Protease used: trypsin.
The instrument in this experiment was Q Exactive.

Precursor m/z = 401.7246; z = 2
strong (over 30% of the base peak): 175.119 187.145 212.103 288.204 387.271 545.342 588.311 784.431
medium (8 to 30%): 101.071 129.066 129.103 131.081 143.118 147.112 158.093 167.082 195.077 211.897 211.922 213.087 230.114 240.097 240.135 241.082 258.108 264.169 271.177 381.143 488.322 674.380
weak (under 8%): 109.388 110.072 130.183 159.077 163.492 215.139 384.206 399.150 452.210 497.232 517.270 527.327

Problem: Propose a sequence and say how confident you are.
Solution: QEGTVIR
Estimated confidence: 99%
Alternative assignments: none in contention

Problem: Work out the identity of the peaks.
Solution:
a1+	101.071
int GT-CO	131.081
y1-NH3+	158.093
int GT	159.077
y1+	175.119
a2+	230.114
b2-H2O+	240.097
b2-NH3+	241.082
b2+	258.108
y5-H2O++	264.169
y2-NH3+	271.177
y2+	288.204
y3+	387.271
b4-NH3+	399.150
y4+	488.322
b5-H2O+	497.232
y5-H2O+	527.327
y5+	545.342
y6+	674.380

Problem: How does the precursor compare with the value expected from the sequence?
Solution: theoretical_mz=401.7245; error=+0.2 ppm.

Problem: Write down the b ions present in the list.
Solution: b2.

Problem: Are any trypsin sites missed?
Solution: Missed sites: 0.

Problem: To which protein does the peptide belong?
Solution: Ribonuclease R (rnr, O32231), residues 125 to 131.